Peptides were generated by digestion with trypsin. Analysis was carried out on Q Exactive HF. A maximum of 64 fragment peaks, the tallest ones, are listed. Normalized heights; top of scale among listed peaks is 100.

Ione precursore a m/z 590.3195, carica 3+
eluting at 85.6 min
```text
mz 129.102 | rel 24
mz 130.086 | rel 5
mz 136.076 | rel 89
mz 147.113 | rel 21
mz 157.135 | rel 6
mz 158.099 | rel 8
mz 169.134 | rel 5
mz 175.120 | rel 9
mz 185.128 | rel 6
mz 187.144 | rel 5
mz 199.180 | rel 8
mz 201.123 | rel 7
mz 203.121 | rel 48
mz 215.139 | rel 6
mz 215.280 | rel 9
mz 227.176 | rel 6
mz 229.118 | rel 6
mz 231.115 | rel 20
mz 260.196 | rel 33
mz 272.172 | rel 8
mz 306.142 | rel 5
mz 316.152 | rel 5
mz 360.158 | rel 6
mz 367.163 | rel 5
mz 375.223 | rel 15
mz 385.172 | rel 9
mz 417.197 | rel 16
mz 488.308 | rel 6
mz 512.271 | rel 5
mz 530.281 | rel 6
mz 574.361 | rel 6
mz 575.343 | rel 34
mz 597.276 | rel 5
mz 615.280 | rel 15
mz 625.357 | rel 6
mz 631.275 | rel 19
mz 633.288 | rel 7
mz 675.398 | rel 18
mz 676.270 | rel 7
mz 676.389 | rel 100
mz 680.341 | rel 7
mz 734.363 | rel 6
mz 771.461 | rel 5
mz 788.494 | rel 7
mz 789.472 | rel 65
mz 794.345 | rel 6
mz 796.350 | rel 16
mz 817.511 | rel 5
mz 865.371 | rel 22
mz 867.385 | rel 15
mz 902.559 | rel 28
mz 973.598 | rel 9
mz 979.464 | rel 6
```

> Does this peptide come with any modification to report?
Yes. Reportable: deamidation on N14.

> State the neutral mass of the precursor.
1767.937 Da; that is (m/z − 1.00728) times 3.

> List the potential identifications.
MVETTAYALLTSLN(+0.98)LK (very high, 99%)

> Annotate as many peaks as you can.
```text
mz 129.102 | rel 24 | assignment y1-H2O
mz 130.086 | rel 5 | assignment y1-NH3
mz 136.076 | rel 89 | assignment Imm-Y
mz 147.113 | rel 21 | assignment y1
mz 157.135 | rel 6 | assignment int(AL-CO)
mz 158.099 | rel 8 | assignment ?
mz 169.134 | rel 5 | assignment ?
mz 175.120 | rel 9 | assignment ?
mz 185.128 | rel 6 | assignment int(AL)
mz 187.144 | rel 5 | assignment int(LT-CO)
mz 199.180 | rel 8 | assignment int(LL-CO)
mz 201.123 | rel 7 | assignment int(SL)
mz 203.121 | rel 48 | assignment a2
mz 215.139 | rel 6 | assignment int(LT)
mz 215.280 | rel 9 | assignment ?
mz 227.176 | rel 6 | assignment int(LL)
mz 229.118 | rel 6 | assignment int(VE)
mz 231.115 | rel 20 | assignment b2
mz 260.196 | rel 33 | assignment y2
mz 272.172 | rel 8 | assignment ?
mz 306.142 | rel 5 | assignment int(AYA)
mz 316.152 | rel 5 | assignment int(SLN(+0.98))
mz 360.158 | rel 6 | assignment b3
mz 367.163 | rel 5 | assignment ?
mz 375.223 | rel 15 | assignment y3
mz 385.172 | rel 9 | assignment ?
mz 417.197 | rel 16 | assignment int(TSLN(+0.98))
mz 488.308 | rel 6 | assignment y4
mz 512.271 | rel 5 | assignment ?
mz 530.281 | rel 6 | assignment ?
mz 574.361 | rel 6 | assignment ?
mz 575.343 | rel 34 | assignment y5
mz 597.276 | rel 5 | assignment ?
mz 615.280 | rel 15 | assignment b6-H2O
mz 625.357 | rel 6 | assignment ?
mz 631.275 | rel 19 | assignment ?
mz 633.288 | rel 7 | assignment b6
mz 675.398 | rel 18 | assignment ?
mz 676.270 | rel 7 | assignment ?
mz 676.389 | rel 100 | assignment y6
mz 680.341 | rel 7 | assignment ?
mz 734.363 | rel 6 | assignment ?
mz 771.461 | rel 5 | assignment y7-H2O
mz 788.494 | rel 7 | assignment ?
mz 789.472 | rel 65 | assignment y7
mz 794.345 | rel 6 | assignment ?
mz 796.350 | rel 16 | assignment b7
mz 817.511 | rel 5 | assignment ?
mz 865.371 | rel 22 | assignment ?
mz 867.385 | rel 15 | assignment b8
mz 902.559 | rel 28 | assignment y8
mz 973.598 | rel 9 | assignment y9
mz 979.464 | rel 6 | assignment ?
```

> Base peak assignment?
Assignment for m/z 676.389: y6, i.e. the last 6 residues (TSLNLK), charge 1+.